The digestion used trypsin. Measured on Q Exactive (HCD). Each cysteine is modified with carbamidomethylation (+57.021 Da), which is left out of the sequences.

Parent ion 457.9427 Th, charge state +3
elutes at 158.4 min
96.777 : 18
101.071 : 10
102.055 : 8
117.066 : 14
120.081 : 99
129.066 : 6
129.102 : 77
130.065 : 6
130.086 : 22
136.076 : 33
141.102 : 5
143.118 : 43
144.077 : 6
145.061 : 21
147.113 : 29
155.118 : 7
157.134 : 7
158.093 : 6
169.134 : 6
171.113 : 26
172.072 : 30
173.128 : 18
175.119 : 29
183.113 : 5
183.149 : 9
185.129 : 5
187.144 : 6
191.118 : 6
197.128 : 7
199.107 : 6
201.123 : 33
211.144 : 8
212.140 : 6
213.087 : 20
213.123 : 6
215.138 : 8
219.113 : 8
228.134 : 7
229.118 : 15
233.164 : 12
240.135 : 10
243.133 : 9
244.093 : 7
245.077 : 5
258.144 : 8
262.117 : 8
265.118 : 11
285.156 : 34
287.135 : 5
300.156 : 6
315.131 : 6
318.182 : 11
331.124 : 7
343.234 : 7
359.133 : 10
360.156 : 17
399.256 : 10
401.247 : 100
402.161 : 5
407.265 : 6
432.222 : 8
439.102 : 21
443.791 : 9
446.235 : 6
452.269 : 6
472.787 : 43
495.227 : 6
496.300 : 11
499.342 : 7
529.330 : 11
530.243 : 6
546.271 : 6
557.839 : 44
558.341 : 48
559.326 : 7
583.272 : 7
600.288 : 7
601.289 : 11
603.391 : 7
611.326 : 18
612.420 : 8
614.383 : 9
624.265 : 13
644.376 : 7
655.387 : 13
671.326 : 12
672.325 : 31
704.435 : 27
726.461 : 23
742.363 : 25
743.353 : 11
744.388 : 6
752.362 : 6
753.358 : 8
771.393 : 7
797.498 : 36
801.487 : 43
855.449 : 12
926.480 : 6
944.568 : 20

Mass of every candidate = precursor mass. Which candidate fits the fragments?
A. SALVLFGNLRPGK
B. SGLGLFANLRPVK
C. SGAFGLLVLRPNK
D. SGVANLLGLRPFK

Best fit: B
b and y ions matched: 1 for A, 13 for B, 4 for C and 5 for D.

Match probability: 99%
Interpreted peaks: 117.066 is a2, 120.081 is F immonium, 129.102 is y1-H2O, 130.086 is y1-NH3, 145.061 is b2, 147.113 is y1, 228.134 is internal-GLG, 240.135 is b3-H2O, 258.144 is b3, 318.182 is internal-GLF, 343.234 is y3, 399.256 is y7^2, 452.269 is precursor-NH3^3, 472.787 is y8^2, 529.330 is y9^2, 557.839 is y10^2, 558.341 is y10^2+i, 612.420 is y5, 614.383 is y11^2, 726.461 is y6, 797.498 is y7, 944.568 is y8